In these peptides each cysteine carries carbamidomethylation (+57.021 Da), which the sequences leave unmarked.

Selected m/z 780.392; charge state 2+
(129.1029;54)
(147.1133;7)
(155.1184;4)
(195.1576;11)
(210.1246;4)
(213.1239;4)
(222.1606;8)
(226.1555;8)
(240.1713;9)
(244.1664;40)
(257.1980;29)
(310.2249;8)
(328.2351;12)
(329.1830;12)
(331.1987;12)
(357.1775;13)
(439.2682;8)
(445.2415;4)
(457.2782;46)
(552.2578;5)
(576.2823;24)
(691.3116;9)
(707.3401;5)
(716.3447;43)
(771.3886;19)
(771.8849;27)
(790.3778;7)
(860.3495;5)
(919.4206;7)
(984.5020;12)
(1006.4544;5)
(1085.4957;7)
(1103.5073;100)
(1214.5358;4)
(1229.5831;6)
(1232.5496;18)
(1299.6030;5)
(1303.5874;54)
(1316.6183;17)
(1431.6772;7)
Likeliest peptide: KKAEPSEVDMNSPK
Match confidence: very high
Calculated monoisotopic mass: 1558.7661 Da
Bond coverage: 13 of 13
Neutral mass: 1558.769 Da
Marked peaks:
(129.1029;54) [y1-H2O]
(147.1133;7) [y1]
(155.1184;4) [n/a]
(195.1576;11) [n/a]
(210.1246;4) [n/a]
(213.1239;4) [n/a]
(222.1606;8) [n/a]
(226.1555;8) [y2-H2O]
(240.1713;9) [b2-NH3]
(244.1664;40) [y2]
(257.1980;29) [b2]
(310.2249;8) [b3-H2O]
(328.2351;12) [b3]
(329.1830;12) [internal KAE]
(331.1987;12) [y3]
(357.1775;13) [n/a]
(439.2682;8) [b4-H2O]
(445.2415;4) [y4]
(457.2782;46) [b4]
(552.2578;5) [y10²⁺]
(576.2823;24) [y5]
(691.3116;9) [y6]
(707.3401;5) [b13²⁺]
(716.3447;43) [y13²⁺]
(771.3886;19) [precursor-H2O²⁺]
(771.8849;27) [precursor-NH3²⁺]
(790.3778;7) [y7]
(860.3495;5) [n/a]
(919.4206;7) [y8]
(984.5020;12) [b9]
(1006.4544;5) [y9]
(1085.4957;7) [y10-H2O]
(1103.5073;100) [y10]
(1214.5358;4) [y11-H2O]
(1229.5831;6) [b11]
(1232.5496;18) [y11]
(1299.6030;5) [b12-NH3]
(1303.5874;54) [y12]
(1316.6183;17) [b12]
(1431.6772;7) [y13]

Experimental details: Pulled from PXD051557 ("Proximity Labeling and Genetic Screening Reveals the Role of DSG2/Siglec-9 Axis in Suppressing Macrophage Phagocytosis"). Species: Homo sapiens. Recorded for this sample: strain: A375 melanoma cell line; material: cells; extract: streptavidin enrichment of biotinylated proteins. Proteins were cut into peptides with trypsin. Measured on Q Exactive (HCD).